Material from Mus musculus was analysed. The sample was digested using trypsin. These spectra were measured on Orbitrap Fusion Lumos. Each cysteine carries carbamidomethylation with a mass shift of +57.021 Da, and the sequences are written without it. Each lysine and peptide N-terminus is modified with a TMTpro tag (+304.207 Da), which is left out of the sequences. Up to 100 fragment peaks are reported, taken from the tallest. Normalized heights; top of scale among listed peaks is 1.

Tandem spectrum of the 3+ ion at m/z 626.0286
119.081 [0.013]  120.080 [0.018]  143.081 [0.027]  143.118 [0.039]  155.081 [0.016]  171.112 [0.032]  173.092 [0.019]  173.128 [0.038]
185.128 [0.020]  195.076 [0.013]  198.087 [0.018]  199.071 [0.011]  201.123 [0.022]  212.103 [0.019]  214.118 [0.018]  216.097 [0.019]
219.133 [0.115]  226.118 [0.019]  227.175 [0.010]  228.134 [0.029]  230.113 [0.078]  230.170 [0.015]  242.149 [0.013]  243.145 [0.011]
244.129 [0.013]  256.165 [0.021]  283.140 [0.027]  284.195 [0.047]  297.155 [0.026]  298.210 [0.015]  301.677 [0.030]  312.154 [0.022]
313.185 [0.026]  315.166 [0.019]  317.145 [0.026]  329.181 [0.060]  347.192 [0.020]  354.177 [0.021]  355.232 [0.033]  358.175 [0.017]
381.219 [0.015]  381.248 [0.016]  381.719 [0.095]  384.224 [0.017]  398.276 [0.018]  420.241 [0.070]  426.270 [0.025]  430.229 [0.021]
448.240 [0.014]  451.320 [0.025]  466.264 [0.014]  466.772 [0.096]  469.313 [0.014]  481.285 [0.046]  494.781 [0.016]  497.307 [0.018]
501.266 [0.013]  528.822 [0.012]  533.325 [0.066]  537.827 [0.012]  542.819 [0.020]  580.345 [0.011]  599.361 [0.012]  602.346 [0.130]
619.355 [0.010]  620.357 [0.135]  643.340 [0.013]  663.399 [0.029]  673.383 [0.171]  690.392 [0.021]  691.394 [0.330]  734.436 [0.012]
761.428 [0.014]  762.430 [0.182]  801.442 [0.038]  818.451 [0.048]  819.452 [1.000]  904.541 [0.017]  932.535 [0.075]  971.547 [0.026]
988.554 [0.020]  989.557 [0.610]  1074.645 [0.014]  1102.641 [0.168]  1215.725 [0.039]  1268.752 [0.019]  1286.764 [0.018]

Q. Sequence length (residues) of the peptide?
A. It contains 17 residues.

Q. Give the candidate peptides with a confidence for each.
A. DLSAAGIGLLAAATQSL - 0.99

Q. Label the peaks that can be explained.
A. 143.08 [int(AA)]; 143.12 [int(GI-CO)]; 155.08 [int(AT-H2O)]; 171.11 [int(GI)]; 173.09 [int(AT)]; 185.13 [int(LA)]; 198.09 [int(QS-H2O)]; 201.12 [y2-H2O]; 212.10 [int(TQ-H2O)]; 214.12 [int(AAA)]; 216.10 [int(QS)]; 219.13 [y2]; 226.12 [int(AAT-H2O)]; 227.18 [int(LL)]; 228.13 [int(GIG)]; 230.11 [int(TQ)]; 242.15 [int(AGI)]; 244.13 [int(AAT)]; 256.17 [int(LAA)]; 284.20 [int(IGL)]; 298.21 [int(LLA)]; 313.19 [int(AAGI)]; 315.17 [int(AAAT)]; 317.15 [int(TQS)]; 329.18 [y3-H2O]; 347.19 [y3]; 355.23 [int(GLLA)]; 420.24 [b1]; 430.23 [y4-H2O]; 448.24 [y4]; 501.27 [y5-H2O]; 533.33 [b2]; 602.35 [b3-H2O]; 620.36 [b3]; 643.34 [y7-H2O]; 663.40 [a4]; 673.38 [b4-H2O]; 691.39 [b4]; 734.44 [a5]; 762.43 [b5]; 801.44 [b6-H2O]; 819.45 [b6]; 904.54 [a7]; 932.54 [b7]; 971.55 [b8-H2O]; 989.56 [b8]; 1074.65 [a9]; 1102.64 [b9]; 1215.73 [b10]; 1268.75 [b11-H2O]; 1286.76 [b11]